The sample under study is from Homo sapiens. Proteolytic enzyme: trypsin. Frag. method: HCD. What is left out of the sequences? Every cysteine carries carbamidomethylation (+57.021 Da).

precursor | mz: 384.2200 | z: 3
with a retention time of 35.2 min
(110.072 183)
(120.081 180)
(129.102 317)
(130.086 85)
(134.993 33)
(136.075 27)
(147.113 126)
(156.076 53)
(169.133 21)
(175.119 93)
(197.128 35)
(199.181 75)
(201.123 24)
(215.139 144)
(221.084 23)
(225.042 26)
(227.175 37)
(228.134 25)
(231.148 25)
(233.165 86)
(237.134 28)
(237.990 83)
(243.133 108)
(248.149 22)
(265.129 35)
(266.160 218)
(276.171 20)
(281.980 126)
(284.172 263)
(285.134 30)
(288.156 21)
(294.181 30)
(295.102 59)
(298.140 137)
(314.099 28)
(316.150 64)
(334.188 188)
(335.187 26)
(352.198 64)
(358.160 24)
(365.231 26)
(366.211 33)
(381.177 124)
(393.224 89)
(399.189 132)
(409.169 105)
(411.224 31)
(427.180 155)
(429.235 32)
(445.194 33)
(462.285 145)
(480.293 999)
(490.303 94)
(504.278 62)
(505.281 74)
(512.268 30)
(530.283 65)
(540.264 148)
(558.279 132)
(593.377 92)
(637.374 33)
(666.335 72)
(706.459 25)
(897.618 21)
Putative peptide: LEN(+0.98)SIIPVHK
ID confidence: high
Could also be: -
Modified residues: deamidation on N3
Matched intensity: 67%
Bonds covered: 7 of 9
Taxon: Homo sapiens
Residues whose order the peaks leave open: L1-E2, P7-V8
Interpreted peaks:
(110.072 183) "imm(H)"
(120.081 180) "?"
(129.102 317) "y1-H2O"
(130.086 85) "y1-NH3"
(134.993 33) "?"
(136.075 27) "?"
(147.113 126) "y1"
(156.076 53) "?"
(169.133 21) "internal-PV-CO"
(175.119 93) "?"
(197.128 35) "internal-PV"
(199.181 75) "internal-II-CO"
(201.123 24) "internal-SI"
(215.139 144) "a2"
(221.084 23) "?"
(225.042 26) "?"
(227.175 37) "internal-II"
(228.134 25) "?"
(231.148 25) "?"
(233.165 86) "?"
(237.134 28) "internal-VH"
(237.990 83) "?"
(243.133 108) "b2"
(248.149 22) "?"
(265.129 35) "?"
(266.160 218) "y2-H2O"
(276.171 20) "?"
(281.980 126) "?"
(284.172 263) "y2"
(285.134 30) "?"
(288.156 21) "?"
(294.181 30) "?"
(295.102 59) "?"
(298.140 137) "internal-N(+0.98)SI-H2O"
(314.099 28) "?"
(316.150 64) "internal-N(+0.98)SI"
(334.188 188) "internal-PVH"
(335.187 26) "?"
(352.198 64) "?"
(358.160 24) "b3"
(365.231 26) "y3-H2O"
(366.211 33) "y3-NH3"
(381.177 124) "?"
(393.224 89) "?"
(399.189 132) "?"
(409.169 105) "?"
(411.224 31) "?"
(427.180 155) "b4-H2O"
(429.235 32) "internal-N(+0.98)SII"
(445.194 33) "b4"
(462.285 145) "y4-H2O"
(480.293 999) "y4"
(490.303 94) "?"
(504.278 62) "?"
(505.281 74) "?"
(512.268 30) "?"
(530.283 65) "a5"
(540.264 148) "b5-H2O"
(558.279 132) "b5"
(593.377 92) "y5"
(637.374 33) "?"
(666.335 72) "?"
(706.459 25) "y6"
(897.618 21) "?"